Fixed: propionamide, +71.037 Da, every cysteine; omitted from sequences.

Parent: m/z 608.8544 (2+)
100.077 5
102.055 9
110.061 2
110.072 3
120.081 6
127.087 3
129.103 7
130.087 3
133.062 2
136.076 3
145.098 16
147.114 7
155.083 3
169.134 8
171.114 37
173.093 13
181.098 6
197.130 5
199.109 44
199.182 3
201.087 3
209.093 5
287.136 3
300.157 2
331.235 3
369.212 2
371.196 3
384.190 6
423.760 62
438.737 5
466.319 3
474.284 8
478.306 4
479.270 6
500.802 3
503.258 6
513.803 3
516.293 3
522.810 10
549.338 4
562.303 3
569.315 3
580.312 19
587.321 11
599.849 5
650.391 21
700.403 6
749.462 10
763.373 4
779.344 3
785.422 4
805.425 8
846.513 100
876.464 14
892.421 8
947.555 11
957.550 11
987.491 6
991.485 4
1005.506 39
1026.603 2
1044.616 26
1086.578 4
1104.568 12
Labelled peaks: 147.11: y1, 331.24: y3, 478.31: y4, 549.34: y5, 650.39: y6, 749.46: y7, 846.51: y8, 423.76: y8^2+, 947.56: y9, 474.28: y9^2+, 1044.62: y10, 522.81: y10^2+, 173.09: b2, 371.20: b4, 129.10: y1-H2O, 130.09: y1-NH3, 1026.60: y10-H2O, 513.80: y10-H2O^2+, 155.08: b2-H2O, 145.10: a2, 599.85: precursor-H2O^2+, 169.13: internal-PV-CO, 171.11: internal-TP-CO, 181.10: internal-TP-H2O, 197.13: internal-PV, 199.11: internal-TP, 300.16: internal-TPT, 369.21: internal-PVTA, 587.32: internal-PVTAFA, 120.08: immonium F
Candidate: ATPTPVTAFAIK
P(correct): 0.99
Alternatives: none
Molecular formula: C57H93N13O16; Calculated monoisotopic mass: 1215.6863 Da; Precursor mass error: +6.5 ppm; Bond coverage: 9 of 11; Observed mass: 1215.694 Da; Stretches of unproven order: A1-T2, A10-I11

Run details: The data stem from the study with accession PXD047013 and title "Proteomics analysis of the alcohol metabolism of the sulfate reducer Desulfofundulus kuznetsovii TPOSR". The biological source of the sample is Desulfofundulus sp. TPOSR. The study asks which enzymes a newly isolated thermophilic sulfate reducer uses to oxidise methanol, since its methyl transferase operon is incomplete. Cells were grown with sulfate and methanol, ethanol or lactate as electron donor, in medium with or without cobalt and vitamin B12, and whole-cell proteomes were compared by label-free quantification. Sample conditions: strain: TPOSR (DSM 110707); genome: GCF_011393055.1; material: cells; treatment: lactate (20 mM) as electron donor; time: mid-exponential phase. The protease here was trypsin. For these measurements the instrument was Orbitrap Exploris 480 and fragmentation was done by HCD.